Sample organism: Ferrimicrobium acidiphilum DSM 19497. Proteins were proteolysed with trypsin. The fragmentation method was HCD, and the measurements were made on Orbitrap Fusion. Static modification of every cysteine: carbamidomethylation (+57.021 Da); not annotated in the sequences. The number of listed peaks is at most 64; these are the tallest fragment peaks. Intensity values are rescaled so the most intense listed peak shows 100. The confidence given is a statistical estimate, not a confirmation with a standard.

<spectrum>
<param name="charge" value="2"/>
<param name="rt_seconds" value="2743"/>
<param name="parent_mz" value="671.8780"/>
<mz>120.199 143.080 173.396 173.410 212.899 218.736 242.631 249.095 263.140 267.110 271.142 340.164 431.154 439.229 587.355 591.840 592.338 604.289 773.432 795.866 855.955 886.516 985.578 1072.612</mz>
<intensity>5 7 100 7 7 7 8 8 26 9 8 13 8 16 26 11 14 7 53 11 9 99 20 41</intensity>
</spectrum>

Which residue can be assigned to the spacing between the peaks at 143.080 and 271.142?
A difference of 128.062 is observed; it matches glutamine (Q), residue mass 128.059.

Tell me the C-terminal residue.
R = arginine.

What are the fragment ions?
143.08	b2
271.14	b3
340.16	b4-H2O
439.23	b5-H2O
587.36	y5
591.84	y10-H2O++
592.34	y10-NH3++
773.43	y6
886.52	y7
985.58	y8
1072.61	y9

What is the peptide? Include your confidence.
{"AAQSVLWDLALR": "firm, 99%"}

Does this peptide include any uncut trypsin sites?
Zero.